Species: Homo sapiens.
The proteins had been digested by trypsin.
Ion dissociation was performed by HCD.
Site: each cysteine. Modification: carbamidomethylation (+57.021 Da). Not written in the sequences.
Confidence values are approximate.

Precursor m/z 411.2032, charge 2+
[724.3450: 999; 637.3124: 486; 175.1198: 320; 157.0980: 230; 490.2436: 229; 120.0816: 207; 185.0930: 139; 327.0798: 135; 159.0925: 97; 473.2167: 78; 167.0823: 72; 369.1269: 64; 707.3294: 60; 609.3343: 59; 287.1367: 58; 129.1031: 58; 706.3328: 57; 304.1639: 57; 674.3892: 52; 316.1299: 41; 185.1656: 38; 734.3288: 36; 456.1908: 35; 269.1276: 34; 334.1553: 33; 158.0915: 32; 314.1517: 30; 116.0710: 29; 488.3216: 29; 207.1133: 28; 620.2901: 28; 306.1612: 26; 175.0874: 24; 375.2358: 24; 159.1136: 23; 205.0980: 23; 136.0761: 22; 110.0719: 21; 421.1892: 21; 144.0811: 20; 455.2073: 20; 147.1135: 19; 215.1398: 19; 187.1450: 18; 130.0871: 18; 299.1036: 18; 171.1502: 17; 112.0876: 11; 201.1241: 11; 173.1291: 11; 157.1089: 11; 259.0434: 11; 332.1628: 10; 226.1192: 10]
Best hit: PSFWER
Conf.: very strong, 99%
PTMs: none
Calculated mass: 820.3868 Da
Error: +6.2 ppm
Matched intensity: 77%
Backbone bonds with an ion: 5 of 5
Source protein: Zinc finger C3H1 domain-containing protein (ZFC3H1, O60293)
Protein positions: 131-136
Organism: Homo sapiens
Observed mass: 820.392 Da
Stretches of unproven order: none
Annotation: 112.0876 is Imm-R-NH3, 120.0816 is Imm-F, 157.0980 is a2, 157.1089 is y1-H2O, 158.0915 is y1-NH3, 159.0925 is Imm-W, 167.0823 is b2-H2O, 175.1198 is y1, 185.0930 is b2, 287.1367 is y2-NH3, 304.1639 is y2, 306.1612 is int(FW-CO), 314.1517 is b3-H2O, 316.1299 is int(WE), 332.1628 is b3, 334.1553 is int(FW), 421.1892 is int(SFW), 473.2167 is y3-NH3, 490.2436 is y3, 620.2901 is y4-NH3, 637.3124 is y4, 706.3328 is y5-H2O, 724.3450 is y5